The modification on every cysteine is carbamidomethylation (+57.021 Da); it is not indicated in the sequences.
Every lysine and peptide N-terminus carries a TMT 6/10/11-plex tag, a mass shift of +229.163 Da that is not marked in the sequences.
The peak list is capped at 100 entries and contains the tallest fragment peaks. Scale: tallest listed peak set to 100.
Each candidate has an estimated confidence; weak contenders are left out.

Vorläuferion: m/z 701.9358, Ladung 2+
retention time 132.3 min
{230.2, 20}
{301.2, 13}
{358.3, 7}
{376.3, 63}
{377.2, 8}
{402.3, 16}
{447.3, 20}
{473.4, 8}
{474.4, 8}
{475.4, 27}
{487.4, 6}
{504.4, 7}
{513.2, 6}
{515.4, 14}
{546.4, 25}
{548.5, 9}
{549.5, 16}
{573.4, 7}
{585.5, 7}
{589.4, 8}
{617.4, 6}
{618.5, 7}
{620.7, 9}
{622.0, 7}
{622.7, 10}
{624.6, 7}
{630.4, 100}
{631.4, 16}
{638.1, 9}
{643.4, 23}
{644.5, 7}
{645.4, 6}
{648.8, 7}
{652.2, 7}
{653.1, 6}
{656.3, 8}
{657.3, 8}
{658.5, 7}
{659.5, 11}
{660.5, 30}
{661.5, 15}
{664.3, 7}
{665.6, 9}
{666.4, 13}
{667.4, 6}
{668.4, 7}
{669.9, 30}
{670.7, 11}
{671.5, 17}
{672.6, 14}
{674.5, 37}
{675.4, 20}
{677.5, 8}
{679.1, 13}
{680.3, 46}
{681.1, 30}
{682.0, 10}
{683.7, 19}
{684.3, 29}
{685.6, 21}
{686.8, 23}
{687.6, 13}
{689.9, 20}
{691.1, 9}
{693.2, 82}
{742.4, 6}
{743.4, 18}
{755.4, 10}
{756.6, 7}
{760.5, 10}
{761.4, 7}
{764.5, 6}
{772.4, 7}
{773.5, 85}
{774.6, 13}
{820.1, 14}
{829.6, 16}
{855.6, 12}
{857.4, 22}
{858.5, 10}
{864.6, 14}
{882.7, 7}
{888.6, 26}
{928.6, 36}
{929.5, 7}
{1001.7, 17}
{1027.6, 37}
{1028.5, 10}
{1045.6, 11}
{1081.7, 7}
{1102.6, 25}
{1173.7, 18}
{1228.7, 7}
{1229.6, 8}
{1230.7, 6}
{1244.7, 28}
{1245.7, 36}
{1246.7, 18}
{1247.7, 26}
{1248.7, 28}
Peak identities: [(376.3, "y1 +K"), (475.4, "y2 +V"), (546.4, "y3 +A"), (660.5, "y4 +N"), (773.5, "y5 +L"), (888.6, "y6 +D"), (1001.7, "y7 +L"), (1102.6, "y8 +T"), (301.2, "b1 +A"), (402.3, "b2 +T"), (515.4, "b3 +L"), (630.4, "b4 +D"), (743.4, "b5 +L"), (857.4, "b6 +N"), (928.6, "b7 +A"), (1027.6, "b8 +V"), (358.3, "y1-H2O"), (643.4, "y4-NH3"), (487.4, "a3"), (829.6, "a6"), (693.2, "precursor-H2O++"), (377.2, "y1 M+1"), (631.4, "b4 M+1"), (644.5, "y4-NH3 M+1"), (661.5, "y4 M+1"), (774.6, "y5 M+1"), (858.5, "b6 M+1"), (929.5, "b7 M+1"), (1028.5, "b8 M+1")]
Possible identities:
1) ATLDLNAVK (99%)
PTMs: only the fixed ones
Chemical formula: C57[13C]8H113N13[15N]2O18
Precursor error: -1.9 ppm
Explained intensity: 45%
Bond coverage: 8 of 8
Source protein: Sister chromatid cohesion protein PDS5 homolog B (Pds5b, Q4VA53)

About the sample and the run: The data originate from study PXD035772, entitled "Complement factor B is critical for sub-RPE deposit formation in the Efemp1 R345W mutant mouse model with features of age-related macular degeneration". The sample is from Mus musculus. The study tests whether alternative complement pathway factor B (Cfb) is needed for sub-RPE deposit formation in Efemp1 R345W knock-in mice, a model with features of age-related macular degeneration. Eye proteomes from aged mice of different genotypes were compared by TMT11 multiplexed quantitative proteomics. All runs are fractions of one pooled labelled sample. Protein cleavage by trypsin. Instrument = Orbitrap Fusion Lumos; fragmentation = CID. MS2 resolution: low (0.5 m/z tolerance).